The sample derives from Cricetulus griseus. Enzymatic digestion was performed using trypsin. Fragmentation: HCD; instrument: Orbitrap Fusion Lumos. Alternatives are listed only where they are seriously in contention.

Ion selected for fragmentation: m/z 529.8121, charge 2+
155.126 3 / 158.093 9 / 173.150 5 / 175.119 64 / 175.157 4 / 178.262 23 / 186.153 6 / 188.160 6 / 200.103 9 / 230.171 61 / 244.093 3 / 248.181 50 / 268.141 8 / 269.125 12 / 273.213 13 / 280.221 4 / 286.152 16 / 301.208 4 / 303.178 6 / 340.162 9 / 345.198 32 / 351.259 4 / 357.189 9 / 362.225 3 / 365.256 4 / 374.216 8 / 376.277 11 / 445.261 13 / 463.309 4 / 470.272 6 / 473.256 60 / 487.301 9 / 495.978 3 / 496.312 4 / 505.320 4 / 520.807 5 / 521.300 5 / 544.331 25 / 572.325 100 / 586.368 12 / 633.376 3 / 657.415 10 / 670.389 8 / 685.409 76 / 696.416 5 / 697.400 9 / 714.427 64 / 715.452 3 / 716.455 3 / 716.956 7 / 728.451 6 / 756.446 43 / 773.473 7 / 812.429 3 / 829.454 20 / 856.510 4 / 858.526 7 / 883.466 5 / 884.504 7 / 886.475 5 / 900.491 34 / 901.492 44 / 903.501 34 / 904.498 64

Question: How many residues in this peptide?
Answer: It has 7 residues.

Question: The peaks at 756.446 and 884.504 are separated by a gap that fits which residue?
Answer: The residue mass of glutamine (Q) is 128.059, which matches the gap of 128.058.

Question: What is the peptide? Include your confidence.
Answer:
#1 [TMT6plex]-DQVLAQR [99%]

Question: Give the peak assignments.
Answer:
y1	175.119
y2	303.178
y3	374.216
y4	487.301
y5	586.368
y6	714.427
b1	345.198
b2	473.256
b3	572.325
b4	685.409
b5	756.446
b6	884.504
y1-NH3	158.093
y2-NH3	286.152
y3-NH3	357.189
y4-NH3	470.272
y6-NH3	697.400
a2	445.261
a3	544.331
a4	657.415
a5	728.451
a6	856.510
prec-H2O(2+)	520.807
prec-NH3(2+)	521.300
AQ internal	200.103
tag ion	230.171

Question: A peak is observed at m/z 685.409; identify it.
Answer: The annotation at m/z 685.409 is b4, which stands for the first 4 residues (DQVL), charge 1+.